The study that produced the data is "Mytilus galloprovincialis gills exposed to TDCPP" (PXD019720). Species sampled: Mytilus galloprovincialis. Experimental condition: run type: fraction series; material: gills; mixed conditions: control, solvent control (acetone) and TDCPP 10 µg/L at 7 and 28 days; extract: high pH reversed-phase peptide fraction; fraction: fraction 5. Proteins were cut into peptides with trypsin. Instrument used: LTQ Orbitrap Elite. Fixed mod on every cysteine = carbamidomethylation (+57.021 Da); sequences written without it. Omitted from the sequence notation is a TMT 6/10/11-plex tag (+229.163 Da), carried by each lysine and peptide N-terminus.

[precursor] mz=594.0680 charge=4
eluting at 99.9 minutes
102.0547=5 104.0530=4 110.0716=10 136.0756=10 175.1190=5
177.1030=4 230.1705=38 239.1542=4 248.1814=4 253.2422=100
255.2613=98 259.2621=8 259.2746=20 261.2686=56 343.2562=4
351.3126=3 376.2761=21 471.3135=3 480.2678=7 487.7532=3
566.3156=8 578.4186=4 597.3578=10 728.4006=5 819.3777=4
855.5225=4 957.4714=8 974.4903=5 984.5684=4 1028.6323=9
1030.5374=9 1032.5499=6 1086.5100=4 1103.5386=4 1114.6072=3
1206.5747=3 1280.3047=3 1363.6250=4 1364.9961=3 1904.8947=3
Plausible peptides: {"LRDMNDEMENYKK": "very likely"}
PTMs: only the fixed ones; Elemental formula: C93[13C]12H172N23[15N]3O31S2; Calculated mass: 2372.2437 Da; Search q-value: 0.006
Peak labels:
mz,ion
376.2761,y1
343.2562,b1
974.4903,b6
487.7532,b6(2+)
1103.5386,b7
1363.6250,b9
597.3578,b3-17
728.4006,b4-17
957.4714,b6-17
1086.5100,b7-17
102.0547,imm(E)
104.0530,imm(M)
136.0756,imm(Y)
230.1705,tag ion